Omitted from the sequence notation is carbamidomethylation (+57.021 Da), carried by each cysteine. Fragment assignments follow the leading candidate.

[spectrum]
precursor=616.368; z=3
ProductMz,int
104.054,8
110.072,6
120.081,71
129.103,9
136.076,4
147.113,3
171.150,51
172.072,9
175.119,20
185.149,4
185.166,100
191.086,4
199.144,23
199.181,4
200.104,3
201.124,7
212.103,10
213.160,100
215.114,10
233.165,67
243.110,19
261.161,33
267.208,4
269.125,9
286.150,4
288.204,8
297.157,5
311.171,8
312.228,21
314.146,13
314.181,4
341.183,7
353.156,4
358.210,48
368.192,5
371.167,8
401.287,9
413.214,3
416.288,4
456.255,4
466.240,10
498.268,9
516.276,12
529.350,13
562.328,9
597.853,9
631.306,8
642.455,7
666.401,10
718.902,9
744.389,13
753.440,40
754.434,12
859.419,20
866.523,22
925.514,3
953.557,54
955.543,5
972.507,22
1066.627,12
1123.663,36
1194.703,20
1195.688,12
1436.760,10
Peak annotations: 175.119 (y1); 288.204 (y2); 401.287 (y3); 529.350 (y4); 666.401 (y5); 753.440 (y6); 866.523 (y7); 953.557 (y8); 1066.627 (y9); 1123.663 (y10); 562.328 (y10++); 1194.703 (y11); 597.853 (y11++); 718.902 (y15++); 213.160 (b2); 312.228 (b3); 185.166 (a2); 171.150 (int. VV-CO); 172.072 (int. GGG); 199.144 (int. VV); 200.104 (int. GAA); 201.124 (int. LS); 243.110 (int. GGGA); 353.156 (int. SHQ); 466.240 (int. ISHQ); 110.072 (imm. H)
Putative peptide: IVVVGGGAAGLSISHQLLR
Confidence: high
Bonds covered: 14 of 18
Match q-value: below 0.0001
Source protein: Uncharacterized protein (NCU07112, Q7S663)
Protein positions: 47-65
Protein's organism: Neurospora crassa
Neutral mass: 1846.082 Da

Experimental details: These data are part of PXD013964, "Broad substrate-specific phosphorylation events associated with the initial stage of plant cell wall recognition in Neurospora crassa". Taxonomy: Neurospora crassa. Sample conditions: strain: FGSC 2489; genotype: wild type; medium: Vogel's salts, pre-grown on 2% sucrose; treatment: D-xylose; dose: 2 mM; time: 2 minute. Peptides were produced with trypsin as the protease. Instrument | Q Exactive.